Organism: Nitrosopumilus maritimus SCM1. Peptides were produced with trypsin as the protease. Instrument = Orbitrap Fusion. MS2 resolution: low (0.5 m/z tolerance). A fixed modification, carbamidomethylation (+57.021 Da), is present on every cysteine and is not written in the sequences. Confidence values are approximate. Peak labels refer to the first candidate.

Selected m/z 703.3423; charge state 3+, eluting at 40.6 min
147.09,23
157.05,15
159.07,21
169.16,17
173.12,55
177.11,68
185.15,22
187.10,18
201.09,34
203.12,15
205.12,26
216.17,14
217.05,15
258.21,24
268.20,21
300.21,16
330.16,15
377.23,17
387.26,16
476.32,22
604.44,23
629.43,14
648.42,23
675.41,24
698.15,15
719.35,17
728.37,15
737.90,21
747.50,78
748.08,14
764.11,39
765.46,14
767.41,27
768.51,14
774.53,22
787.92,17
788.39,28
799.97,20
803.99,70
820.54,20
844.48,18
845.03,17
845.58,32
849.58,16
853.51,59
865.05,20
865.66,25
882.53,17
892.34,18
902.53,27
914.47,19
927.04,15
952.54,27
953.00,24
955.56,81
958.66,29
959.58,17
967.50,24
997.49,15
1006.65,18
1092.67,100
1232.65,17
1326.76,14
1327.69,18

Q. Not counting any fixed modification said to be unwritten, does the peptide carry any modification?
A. None to report.

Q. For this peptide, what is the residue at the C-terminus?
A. Lysine, K.

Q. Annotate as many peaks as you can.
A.
y1	147.09
y4	476.32
y5	604.44
y6	719.35
y7	882.53
y8	997.49
y11	1326.76
y13++	787.92
y14++	844.48
y16++	952.54
b2	205.12
b2-H2O	187.10
a2	177.11

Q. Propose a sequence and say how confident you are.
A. GFTDLTFSELDYDKLTDK
Estimated confidence: near certain, 99%

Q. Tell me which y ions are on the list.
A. y1, y4, y5, y6, y7, y8, y11, y13, y14 and y16.